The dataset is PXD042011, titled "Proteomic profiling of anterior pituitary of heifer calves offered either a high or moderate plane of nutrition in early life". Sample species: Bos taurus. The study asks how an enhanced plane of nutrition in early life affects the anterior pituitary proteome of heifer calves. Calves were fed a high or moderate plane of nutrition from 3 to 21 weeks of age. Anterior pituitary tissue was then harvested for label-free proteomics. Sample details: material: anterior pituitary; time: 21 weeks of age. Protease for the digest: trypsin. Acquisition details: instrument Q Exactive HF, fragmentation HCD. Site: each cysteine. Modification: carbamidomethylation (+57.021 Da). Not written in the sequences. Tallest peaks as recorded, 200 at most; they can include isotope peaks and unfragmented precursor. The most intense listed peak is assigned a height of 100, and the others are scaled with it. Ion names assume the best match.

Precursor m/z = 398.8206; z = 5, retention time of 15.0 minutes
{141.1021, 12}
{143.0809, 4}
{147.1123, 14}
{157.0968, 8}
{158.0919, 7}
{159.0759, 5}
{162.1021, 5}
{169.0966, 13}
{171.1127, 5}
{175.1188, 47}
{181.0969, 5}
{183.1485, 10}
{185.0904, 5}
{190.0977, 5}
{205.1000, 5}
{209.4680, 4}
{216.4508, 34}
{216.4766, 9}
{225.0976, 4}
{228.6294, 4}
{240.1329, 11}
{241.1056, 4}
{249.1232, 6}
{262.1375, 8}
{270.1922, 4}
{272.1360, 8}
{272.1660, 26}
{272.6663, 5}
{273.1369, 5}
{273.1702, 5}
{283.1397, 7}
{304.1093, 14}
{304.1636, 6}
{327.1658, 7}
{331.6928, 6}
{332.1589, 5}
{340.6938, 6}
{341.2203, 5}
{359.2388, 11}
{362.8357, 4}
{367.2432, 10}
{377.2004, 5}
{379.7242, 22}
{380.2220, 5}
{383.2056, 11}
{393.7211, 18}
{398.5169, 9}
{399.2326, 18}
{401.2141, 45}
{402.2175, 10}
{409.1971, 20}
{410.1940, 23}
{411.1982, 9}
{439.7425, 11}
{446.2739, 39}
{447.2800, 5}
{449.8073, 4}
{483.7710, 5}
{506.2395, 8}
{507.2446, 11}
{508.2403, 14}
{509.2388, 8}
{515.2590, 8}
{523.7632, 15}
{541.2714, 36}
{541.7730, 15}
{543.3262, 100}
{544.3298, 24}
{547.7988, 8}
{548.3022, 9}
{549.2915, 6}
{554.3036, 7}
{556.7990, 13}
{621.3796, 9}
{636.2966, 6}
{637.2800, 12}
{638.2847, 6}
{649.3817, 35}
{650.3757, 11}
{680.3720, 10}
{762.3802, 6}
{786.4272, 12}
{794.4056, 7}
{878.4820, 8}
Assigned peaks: y(1) = 175.1188; y(3) = 359.2388; y(4) = 446.2739; y(5) = 543.3262; y(5)(2+) = 272.1660; y(6) = 680.3720; y(6)(2+) = 340.6938; y(8) = 878.4820; y(8)(2+) = 439.7425; y(11)(2+) = 554.3036; b(3) = 367.2432; b(6) = 649.3817; b(7) = 786.4272; b(7)(2+) = 393.7211; b(11)(2+) = 556.7990; y(1)-NH3 = 158.0919; y(2)-H2O = 270.1922; y(6)-H2O(2+) = 331.6928; b(11)-H2O(2+) = 547.7988; a(2) = 183.1485; a(6) = 621.3796; PA-CO internal = 141.1021; AA internal = 143.0809; SP-CO internal = 157.0968; AS internal = 159.0759; PA internal = 169.0966; SP internal = 185.0904; PAA internal = 240.1329; PGQ internal = 283.1397; PAAS internal = 327.1658; y(5)(2+) iso1 = 272.6663; y(4) iso1 = 447.2800; y(5) iso1 = 544.3298; b(11)-H2O(2+) iso1 = 548.3022
What it could be:
* PIRPGQHPAASPTHPSAIR (99%)
Modified residues: none | Elemental formula: C87H140N30O24 | Monoisotopic mass: 1989.0657 Da | Precursor error: +0.5 ppm | Explained intensity: 50% | Cleavages seen: 10 of 18 | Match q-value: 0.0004 | Protein match: Kinesin-like protein (KIF5B, A0A3Q1MXL6) | Location: 950-968 | Measured neutral mass: 1989.067 Da | Order not fixed by the main ion series: P1-R3, P4-Q6, A9-S11, P12-T13, A17-I18